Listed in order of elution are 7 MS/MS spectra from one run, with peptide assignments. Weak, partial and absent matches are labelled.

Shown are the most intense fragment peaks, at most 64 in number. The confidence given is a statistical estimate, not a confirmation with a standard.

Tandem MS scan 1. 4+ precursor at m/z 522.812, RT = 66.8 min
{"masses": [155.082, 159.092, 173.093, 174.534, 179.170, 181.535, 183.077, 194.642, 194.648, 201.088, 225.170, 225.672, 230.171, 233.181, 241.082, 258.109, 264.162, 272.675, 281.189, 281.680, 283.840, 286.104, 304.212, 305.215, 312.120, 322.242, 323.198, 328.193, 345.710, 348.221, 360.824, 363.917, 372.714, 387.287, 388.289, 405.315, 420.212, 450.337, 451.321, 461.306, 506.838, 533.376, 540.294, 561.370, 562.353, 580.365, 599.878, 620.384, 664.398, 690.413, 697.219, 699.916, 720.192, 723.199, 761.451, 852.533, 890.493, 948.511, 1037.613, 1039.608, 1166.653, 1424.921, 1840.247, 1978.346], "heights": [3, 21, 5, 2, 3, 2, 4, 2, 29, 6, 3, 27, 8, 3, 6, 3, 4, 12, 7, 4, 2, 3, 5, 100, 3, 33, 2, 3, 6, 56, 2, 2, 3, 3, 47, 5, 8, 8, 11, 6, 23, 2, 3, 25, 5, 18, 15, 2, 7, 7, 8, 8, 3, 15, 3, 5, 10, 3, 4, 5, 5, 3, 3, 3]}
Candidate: K(tmtpro)QEAEWK(tmtpro)EK(tmtpro) 98%
Modifications: a TMTpro tag on K1, a TMTpro tag on K7 and a TMTpro tag on K9
Matched intensity: 45%
Labelled peaks: [(451.321, "y(1)"), (580.365, "y(2)"), (506.838, "y(3)^2+"), (599.878, "y(4)^2+"), (664.398, "y(5)^2+"), (699.916, "y(6)^2+"), (561.370, "b(2)"), (281.189, "b(2)^2+"), (690.413, "b(3)"), (345.710, "b(3)^2+"), (761.451, "b(4)"), (890.493, "b(5)"), (562.353, "y(2)-H2O"), (281.680, "y(2)-H2O^2+"), (272.675, "b(2)-NH3^2+"), (372.714, "b(4)-NH3^2+"), (405.315, "a(1)"), (533.376, "a(2)"), (159.092, "imm(W)"), (305.215, "cleaved tag")]

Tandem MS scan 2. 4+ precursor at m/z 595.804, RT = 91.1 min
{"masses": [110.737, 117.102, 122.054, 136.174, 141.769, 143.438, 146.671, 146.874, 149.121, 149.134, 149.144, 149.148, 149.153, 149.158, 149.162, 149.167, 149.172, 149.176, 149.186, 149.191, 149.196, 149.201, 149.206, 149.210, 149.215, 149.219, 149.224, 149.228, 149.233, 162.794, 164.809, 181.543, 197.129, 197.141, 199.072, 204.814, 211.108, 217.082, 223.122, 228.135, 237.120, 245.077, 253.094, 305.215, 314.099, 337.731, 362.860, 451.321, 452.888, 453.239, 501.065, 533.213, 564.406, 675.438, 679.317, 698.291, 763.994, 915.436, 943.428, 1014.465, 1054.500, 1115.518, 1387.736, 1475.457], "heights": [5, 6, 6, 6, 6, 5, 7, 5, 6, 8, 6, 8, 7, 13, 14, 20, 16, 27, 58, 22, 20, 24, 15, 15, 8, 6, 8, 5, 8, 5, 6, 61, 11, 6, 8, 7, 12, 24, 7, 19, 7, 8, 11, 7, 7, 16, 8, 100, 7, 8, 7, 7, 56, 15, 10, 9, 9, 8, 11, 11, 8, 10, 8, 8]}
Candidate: VQAQHDYTATDTDELQLK(tmtpro) 90%
Modifications: a TMTpro tag on K18
Matched intensity: 29%
Labelled peaks: [(451.321, "y(1)"), (564.406, "y(2)"), (228.135, "b(2)"), (679.317, "b(6)"), (943.428, "b(8)"), (1014.465, "b(9)"), (1115.518, "b(10)"), (675.438, "y(3)-NH3"), (211.108, "b(2)-NH3"), (915.436, "a(8)"), (305.215, "cleaved tag")]

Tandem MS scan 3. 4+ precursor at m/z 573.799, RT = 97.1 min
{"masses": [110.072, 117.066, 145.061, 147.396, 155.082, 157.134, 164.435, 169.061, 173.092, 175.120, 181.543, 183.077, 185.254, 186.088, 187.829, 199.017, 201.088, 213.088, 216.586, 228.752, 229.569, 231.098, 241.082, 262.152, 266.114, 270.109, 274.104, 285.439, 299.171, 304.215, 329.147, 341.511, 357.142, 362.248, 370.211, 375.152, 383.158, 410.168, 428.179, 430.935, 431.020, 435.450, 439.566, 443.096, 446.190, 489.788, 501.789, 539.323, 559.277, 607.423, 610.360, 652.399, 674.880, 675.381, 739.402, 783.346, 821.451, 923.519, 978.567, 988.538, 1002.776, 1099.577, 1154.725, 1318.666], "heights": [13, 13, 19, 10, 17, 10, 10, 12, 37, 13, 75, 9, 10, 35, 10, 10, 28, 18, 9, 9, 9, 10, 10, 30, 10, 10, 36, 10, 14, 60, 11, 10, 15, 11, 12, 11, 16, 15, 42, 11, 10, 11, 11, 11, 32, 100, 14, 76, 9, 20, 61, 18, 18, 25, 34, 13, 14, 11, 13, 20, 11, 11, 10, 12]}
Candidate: SGETALGQAEEAAVGQADK(tmtpro)R 99%
Modifications: a TMTpro tag on K19
Matched intensity: 61%
Labelled peaks: [(175.120, "y(1)"), (607.423, "y(2)"), (304.215, "y(2)^2+"), (978.567, "y(6)"), (489.788, "y(6)^2+"), (539.323, "y(7)^2+"), (610.360, "y(9)^2+"), (674.880, "y(10)^2+"), (739.402, "y(11)^2+"), (145.061, "b(2)"), (274.104, "b(3)"), (375.152, "b(4)"), (446.190, "b(5)"), (559.277, "b(6)"), (357.142, "b(4)-H2O"), (428.179, "b(5)-H2O"), (117.066, "a(2)"), (155.082, "internal-TA-H2O"), (173.092, "internal-TA"), (183.077, "internal-AE-H2O"), (186.088, "internal-GQ"), (201.088, "internal-AE"), (213.088, "internal-ET-H2O"), (231.098, "internal-ET"), (299.171, "internal-LGQ"), (329.147, "internal-QAE"), (370.211, "internal-ALGQ"), (675.381, "y(10)^2+ isotope")]

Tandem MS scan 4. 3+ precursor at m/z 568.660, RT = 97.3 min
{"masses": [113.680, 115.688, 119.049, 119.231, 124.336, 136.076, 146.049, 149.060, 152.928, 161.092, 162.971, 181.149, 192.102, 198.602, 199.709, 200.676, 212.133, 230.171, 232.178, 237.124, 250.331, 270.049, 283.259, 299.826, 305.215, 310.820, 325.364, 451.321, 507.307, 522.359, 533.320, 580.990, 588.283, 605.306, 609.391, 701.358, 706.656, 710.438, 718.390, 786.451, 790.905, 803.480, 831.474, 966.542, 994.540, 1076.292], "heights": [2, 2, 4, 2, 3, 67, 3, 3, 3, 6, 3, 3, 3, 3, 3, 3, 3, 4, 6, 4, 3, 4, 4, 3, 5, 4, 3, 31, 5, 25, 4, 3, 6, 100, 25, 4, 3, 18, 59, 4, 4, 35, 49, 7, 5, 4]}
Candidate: RIYGDIIYTSAK(tmtpro) 99%
Modifications: a TMTpro tag on K12
Matched intensity: 80%
Labelled peaks: [(451.321, "y(1)"), (522.359, "y(2)"), (609.391, "y(3)"), (710.438, "y(4)"), (605.306, "b(5)"), (718.390, "b(6)"), (831.474, "b(7)"), (994.540, "b(8)"), (588.283, "b(5)-NH3"), (701.358, "b(6)-NH3"), (803.480, "a(7)"), (966.542, "a(8)"), (136.076, "imm(Y)"), (305.215, "cleaved tag")]

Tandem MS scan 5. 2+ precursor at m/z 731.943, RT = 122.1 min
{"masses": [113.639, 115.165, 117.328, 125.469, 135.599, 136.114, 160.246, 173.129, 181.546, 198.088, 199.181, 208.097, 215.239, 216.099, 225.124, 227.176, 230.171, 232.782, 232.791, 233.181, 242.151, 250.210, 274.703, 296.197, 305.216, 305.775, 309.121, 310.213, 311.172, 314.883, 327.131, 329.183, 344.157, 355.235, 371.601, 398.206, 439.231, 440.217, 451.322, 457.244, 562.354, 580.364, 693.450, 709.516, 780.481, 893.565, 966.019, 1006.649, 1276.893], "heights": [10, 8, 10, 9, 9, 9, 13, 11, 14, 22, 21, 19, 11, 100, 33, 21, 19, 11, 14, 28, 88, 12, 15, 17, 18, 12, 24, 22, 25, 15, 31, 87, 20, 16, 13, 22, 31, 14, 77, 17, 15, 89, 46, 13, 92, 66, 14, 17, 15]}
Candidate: LQSQLLSIEK(tmtpro) 65%; else LQSQLLSLEK(tmtpro) 35%
The I/L forms fit the peaks equally well.
Labelled peaks (top candidate): [(451.322, "y(1)"), (580.364, "y(2)"), (693.450, "y(3)"), (780.481, "y(4)"), (893.565, "y(5)"), (1006.649, "y(6)"), (242.151, "b(2)"), (329.183, "b(3)"), (457.244, "b(4)"), (562.354, "y(2)-H2O"), (225.124, "b(2)-NH3"), (311.172, "b(3)-H2O"), (439.231, "b(4)-H2O"), (440.217, "b(4)-NH3"), (198.088, "internal-QS-H2O"), (199.181, "internal-LL-CO"), (216.099, "internal-QS"), (227.176, "internal-LL"), (344.157, "internal-QSQ"), (355.235, "internal-QLL"), (305.216, "cleaved tag")]

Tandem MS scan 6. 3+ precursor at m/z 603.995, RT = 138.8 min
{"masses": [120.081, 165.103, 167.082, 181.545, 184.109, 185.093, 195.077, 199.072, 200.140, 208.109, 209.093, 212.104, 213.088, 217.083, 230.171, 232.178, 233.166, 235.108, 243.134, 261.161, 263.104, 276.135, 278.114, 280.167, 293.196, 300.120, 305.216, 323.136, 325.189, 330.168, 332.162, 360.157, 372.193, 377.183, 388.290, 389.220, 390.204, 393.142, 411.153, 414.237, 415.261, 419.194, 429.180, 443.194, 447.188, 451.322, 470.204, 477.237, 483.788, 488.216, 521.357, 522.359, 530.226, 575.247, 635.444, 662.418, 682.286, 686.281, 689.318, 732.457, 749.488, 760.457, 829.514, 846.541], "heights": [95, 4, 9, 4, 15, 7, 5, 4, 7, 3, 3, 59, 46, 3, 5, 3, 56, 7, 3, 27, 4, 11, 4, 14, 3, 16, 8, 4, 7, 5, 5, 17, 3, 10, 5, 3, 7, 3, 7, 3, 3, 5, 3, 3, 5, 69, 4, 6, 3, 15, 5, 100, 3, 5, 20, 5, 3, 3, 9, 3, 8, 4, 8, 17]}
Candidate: FLESPDFQPNIAK(tmtpro) 99%
Modifications: a TMTpro tag on K13
Matched intensity: 83%
Labelled peaks: [(451.322, "y(1)"), (522.359, "y(2)"), (635.444, "y(3)"), (749.488, "y(4)"), (846.541, "y(5)"), (261.161, "b(2)"), (390.204, "b(3)"), (477.237, "b(4)"), (689.318, "b(6)"), (732.457, "y(4)-NH3"), (829.514, "y(5)-NH3"), (415.261, "y(5)-NH3^2+"), (372.193, "b(3)-H2O"), (233.166, "a(2)"), (167.082, "internal-SP-H2O"), (184.109, "internal-PN-CO"), (185.093, "internal-SP"), (199.072, "internal-ES-H2O"), (212.104, "internal-PN"), (213.088, "internal-PD"), (217.083, "internal-ES"), (235.108, "internal-DF-CO"), (243.134, "internal-LE"), (263.104, "internal-DF"), (276.135, "internal-FQ"), (300.120, "internal-SPD"), (325.189, "internal-PNI"), (330.168, "internal-LES"), (360.157, "internal-PDF"), (447.188, "internal-SPDF"), (488.216, "internal-PDFQ"), (120.081, "imm(F)"), (305.216, "cleaved tag")]

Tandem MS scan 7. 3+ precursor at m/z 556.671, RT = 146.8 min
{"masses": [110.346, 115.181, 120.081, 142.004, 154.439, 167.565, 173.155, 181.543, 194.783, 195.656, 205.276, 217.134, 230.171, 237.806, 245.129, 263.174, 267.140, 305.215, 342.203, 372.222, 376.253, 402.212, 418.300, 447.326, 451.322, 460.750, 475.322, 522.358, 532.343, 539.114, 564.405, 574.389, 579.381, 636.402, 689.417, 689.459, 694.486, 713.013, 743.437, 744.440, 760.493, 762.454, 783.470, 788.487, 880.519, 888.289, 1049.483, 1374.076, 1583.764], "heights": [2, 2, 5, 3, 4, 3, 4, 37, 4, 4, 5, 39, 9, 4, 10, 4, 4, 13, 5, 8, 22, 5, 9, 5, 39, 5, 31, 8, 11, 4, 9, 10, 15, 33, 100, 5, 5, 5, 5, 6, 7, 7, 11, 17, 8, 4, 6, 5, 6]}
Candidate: (tmtpro)-AVVDVPFGGAK(tmtpro) 99%
Modifications: a TMTpro tag on the N-terminus and a TMTpro tag on K11
Matched intensity: 65%
Peptide ends: one end was not made by the enzyme
Labelled peaks: [(451.322, "y(1)"), (522.358, "y(2)"), (579.381, "y(3)"), (636.402, "y(4)"), (783.470, "y(5)"), (880.519, "y(6)"), (376.253, "b(1)"), (475.322, "b(2)"), (574.389, "b(3)"), (689.417, "b(4)"), (788.487, "b(5)"), (447.326, "a(2)"), (760.493, "a(5)"), (217.134, "internal-PF-CO"), (245.129, "internal-PF"), (120.081, "imm(F)"), (305.215, "cleaved tag")]

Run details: Biological source: Mus musculus. Protein digestion was performed with trypsin. The peptides were measured on Orbitrap Fusion.